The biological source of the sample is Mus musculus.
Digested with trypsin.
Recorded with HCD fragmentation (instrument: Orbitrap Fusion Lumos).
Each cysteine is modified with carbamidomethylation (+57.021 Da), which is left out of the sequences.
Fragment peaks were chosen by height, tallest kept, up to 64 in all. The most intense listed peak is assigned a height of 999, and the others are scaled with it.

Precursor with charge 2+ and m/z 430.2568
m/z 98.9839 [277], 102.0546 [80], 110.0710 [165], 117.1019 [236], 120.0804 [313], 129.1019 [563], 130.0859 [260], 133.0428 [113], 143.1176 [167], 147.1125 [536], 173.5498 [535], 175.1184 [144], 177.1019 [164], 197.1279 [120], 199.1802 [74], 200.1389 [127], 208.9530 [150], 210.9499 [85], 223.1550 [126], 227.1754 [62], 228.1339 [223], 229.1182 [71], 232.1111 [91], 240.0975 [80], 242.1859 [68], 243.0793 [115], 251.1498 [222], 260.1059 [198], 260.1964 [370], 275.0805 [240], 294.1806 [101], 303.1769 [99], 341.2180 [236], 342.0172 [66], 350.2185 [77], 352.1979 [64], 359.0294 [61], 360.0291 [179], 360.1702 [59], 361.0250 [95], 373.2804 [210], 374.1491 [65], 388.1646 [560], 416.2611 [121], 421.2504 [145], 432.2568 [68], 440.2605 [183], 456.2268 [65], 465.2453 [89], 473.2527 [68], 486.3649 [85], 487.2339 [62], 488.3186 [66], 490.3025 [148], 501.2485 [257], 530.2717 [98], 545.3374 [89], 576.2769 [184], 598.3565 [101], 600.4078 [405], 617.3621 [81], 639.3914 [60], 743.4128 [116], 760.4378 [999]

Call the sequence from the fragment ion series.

A neutral mass of 858.499 Da follows from the precursor at m/z 430.2568 with charge 2+.

y series read C-terminus first; origin at water plus a proton (19.018):
y1 147.1125: +128.0947 = K
y2 260.1964: +113.0839 = L/I
y3 373.2804: +113.0840 = L/I
y4 486.3649: +113.0845 = L/I
y5 600.4078: +114.0429 = N
y6 760.4378: +160.0300 = C(+57.02)
Whole peptide (MH+) minus the last y ion: 99.07 = V

The b ions, taken from the N-terminus, build up from a proton (1.007):
b2 260.1059: +259.0986 = a gap that could be C(+57.02) + V, or M + Q
b3 374.1491: +114.0432 = N
b4 487.2339: +113.0848 = L/I
Beyond the last b ion, up to the whole peptide (MH+, less water): 354.26 = residues left unassigned

For the matched peptide, VCNLLLK, the calculated mass is 858.500 Da. These steps cannot tell L from I.

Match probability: 0.99
Explained peaks: {"y1": 147.1125, "y2": 260.1964, "y3": 373.2804, "y4": 486.3649, "y5": 600.4078, "y6": 760.4378, "b2": 260.1059, "b3": 374.1491, "b4": 487.2339, "y1-H2O": 129.1019, "y1-NH3": 130.0859, "y2-H2O": 242.1859, "y6-NH3": 743.4128, "a2": 232.1111, "p-H2O^2": 421.2504, "int NLL": 341.2180, "int CNL": 388.1646, "int CNLL": 501.2485, "immonium C(cam)": 133.0428}